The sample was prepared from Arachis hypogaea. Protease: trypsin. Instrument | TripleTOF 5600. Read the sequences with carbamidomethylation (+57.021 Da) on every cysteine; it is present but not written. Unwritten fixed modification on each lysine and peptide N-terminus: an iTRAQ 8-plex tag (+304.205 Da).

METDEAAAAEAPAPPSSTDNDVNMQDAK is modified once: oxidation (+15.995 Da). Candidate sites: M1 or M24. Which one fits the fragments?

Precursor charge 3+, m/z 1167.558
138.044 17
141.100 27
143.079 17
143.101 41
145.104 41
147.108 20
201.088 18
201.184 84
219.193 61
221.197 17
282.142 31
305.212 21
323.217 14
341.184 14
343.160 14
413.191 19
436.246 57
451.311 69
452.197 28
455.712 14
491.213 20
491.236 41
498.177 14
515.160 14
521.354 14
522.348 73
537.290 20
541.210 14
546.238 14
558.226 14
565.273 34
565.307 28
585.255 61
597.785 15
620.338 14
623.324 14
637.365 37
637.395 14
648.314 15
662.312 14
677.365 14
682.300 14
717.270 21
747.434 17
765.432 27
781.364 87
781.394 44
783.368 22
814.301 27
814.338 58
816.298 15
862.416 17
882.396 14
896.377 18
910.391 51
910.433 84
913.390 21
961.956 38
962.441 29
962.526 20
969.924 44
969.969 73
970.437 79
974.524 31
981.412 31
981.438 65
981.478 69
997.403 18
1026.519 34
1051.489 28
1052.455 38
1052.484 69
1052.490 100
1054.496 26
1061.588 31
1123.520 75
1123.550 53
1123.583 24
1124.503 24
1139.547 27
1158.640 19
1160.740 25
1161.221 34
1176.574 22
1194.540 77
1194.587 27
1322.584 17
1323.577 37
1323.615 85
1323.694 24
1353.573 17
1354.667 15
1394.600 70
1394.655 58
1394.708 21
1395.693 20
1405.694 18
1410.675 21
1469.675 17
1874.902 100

Site: M24. Peptide: METDEAAAAEAPAPPSSTDNDVNM[Oxidation]QDAK. Looking at b4 at 781.364, b7 at 1052.490 and b10 at 1323.615, the match is with M24, not with M1.

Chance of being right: 99%
Fragment ions:
  451.311 y1
  522.348 y2
  765.432 y4
  1026.519 y6
  1354.667 y9
  1469.675 y10
  969.969 y15++
  436.246 b1
  781.364 b4
  910.391 b5
  981.438 b6
  1052.490 b7
  1123.520 b8
  1194.540 b9
  1323.615 b10
  1394.655 b11
  747.434 y4-H2O
  1061.588 y7-CH4SO
  1874.902 y15-CH4SO
  1176.574 b9-H2O
  537.290 a2
  282.142 internal PPS
  343.160 internal EAAA
  305.212 tag ion